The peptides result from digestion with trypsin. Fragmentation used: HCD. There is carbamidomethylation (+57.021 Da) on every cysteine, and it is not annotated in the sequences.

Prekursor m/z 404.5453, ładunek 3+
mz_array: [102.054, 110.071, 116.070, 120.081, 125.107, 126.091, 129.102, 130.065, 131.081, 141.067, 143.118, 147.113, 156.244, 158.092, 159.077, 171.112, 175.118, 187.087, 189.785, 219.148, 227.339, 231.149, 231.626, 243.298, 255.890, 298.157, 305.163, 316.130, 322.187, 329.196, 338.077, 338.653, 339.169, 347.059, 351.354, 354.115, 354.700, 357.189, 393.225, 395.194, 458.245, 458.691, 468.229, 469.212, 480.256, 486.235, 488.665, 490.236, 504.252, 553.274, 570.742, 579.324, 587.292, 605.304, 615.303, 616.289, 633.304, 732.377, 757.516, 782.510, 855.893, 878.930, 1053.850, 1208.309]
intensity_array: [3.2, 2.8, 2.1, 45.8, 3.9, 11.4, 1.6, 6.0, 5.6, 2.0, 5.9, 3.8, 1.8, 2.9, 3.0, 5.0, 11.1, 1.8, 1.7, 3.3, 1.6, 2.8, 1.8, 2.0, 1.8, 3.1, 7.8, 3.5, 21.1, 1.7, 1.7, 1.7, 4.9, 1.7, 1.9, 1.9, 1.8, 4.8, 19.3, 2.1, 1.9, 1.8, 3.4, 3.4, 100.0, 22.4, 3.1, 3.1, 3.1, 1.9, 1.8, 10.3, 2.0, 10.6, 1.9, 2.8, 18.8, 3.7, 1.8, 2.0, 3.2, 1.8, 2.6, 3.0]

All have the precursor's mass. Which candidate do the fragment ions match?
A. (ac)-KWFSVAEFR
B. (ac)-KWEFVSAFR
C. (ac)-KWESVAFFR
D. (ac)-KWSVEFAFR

B. b and y ions that find a matching peak: 5 for A, 10 for B, 5 for C and 5 for D.

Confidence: 99%
Annotated peaks:
imm(E) 102.054
imm(F) 120.081
internal SA-CO 131.081
internal SA-H2O 141.067
a(1) 143.118
y(1)-NH3 158.092
internal SA 159.077
b(1) 171.112
y(1) 175.118
y(4)-H2O 2+ 231.626
y(2)-NH3 305.163
internal WE 316.130
y(2) 322.187
a(2) 329.196
y(6)-H2O 2+ 354.700
b(2) 357.189
y(3) 393.225
a(3) 458.245
b(3)-H2O 468.229
b(3)-NH3 469.212
y(4) 480.256
b(3) 486.235
y(5) 579.324
a(4) 605.304
b(4) 633.304
b(5) 732.377